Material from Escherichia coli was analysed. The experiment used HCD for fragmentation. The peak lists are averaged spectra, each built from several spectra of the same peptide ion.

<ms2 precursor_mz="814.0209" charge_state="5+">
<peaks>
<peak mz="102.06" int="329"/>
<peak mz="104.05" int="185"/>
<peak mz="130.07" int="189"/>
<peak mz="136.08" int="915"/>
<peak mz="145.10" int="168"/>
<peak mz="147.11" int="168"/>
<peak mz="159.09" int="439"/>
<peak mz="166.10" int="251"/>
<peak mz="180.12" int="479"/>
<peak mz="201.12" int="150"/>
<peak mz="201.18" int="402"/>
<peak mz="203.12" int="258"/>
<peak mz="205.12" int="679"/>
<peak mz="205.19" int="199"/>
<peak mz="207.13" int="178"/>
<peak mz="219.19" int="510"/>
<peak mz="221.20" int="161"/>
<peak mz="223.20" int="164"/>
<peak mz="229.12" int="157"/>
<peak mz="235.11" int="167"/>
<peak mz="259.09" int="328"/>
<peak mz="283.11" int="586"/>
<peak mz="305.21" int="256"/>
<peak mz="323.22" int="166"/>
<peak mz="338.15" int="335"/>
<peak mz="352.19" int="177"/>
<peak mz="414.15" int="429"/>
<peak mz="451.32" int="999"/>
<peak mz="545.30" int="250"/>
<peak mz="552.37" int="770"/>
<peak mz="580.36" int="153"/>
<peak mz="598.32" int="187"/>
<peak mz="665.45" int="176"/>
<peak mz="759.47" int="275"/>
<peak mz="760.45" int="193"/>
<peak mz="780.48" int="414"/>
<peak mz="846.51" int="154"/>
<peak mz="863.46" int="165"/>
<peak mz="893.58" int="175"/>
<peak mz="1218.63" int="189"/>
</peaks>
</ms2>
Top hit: (itraq8)-GGLNLSNEELAQTFTEWNN(deam)GELSSYLIDITK(itraq8) - moderate; alternatively (itraq8)-GGLNLSNEELAQTFTEWN(deam)NGELSSYLIDITK(itraq8) - very low
The fragments leave the site open.
Assigned peaks, taking the likeliest candidate: y1 = 451.32 | immonium Y = 136.08 | y2 = 552.37 | immonium W = 159.09 | y4 = 780.48 | immonium E = 102.06 | b5 = 759.47 | tag ion = 305.21 | b9 = 1218.63 | y3 = 665.45 | y5 = 893.58 | b6 = 846.51